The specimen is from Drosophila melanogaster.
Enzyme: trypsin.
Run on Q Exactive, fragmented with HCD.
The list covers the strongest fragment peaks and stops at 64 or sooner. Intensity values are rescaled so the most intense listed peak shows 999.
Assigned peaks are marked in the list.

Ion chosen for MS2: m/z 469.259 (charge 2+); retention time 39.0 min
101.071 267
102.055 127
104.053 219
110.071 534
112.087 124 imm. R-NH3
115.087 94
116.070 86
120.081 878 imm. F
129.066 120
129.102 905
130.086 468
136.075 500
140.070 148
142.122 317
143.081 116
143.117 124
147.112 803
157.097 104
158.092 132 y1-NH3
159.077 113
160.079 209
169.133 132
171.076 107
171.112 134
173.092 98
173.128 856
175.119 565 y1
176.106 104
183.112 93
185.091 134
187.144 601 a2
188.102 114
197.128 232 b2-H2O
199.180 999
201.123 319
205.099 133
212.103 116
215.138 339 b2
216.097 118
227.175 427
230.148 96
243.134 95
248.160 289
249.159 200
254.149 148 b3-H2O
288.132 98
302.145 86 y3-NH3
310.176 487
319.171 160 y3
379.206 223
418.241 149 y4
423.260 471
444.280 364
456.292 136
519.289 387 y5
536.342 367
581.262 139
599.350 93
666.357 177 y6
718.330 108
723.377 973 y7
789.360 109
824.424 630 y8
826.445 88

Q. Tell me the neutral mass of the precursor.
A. (m/z − 1.00728) × 2 = 936.503 Da.

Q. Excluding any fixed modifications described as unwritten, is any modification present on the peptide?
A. No.

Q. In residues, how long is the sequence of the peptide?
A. It has 9 residues.

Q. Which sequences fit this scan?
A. ITGFTVSGR, probability 99%

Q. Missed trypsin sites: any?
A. It has none.

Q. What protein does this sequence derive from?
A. FI04003p (CG1371-RA, B9EQR0), residues 316 to 324 (other genes whose proteins hold it: 2).

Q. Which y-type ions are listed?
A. y1, y3, y4, y5, y6, y7 and y8.

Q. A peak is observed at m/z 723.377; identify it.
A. The ion at m/z 723.377 is y7, corresponding to the last 7 residues (GFTVSGR), charge 1+.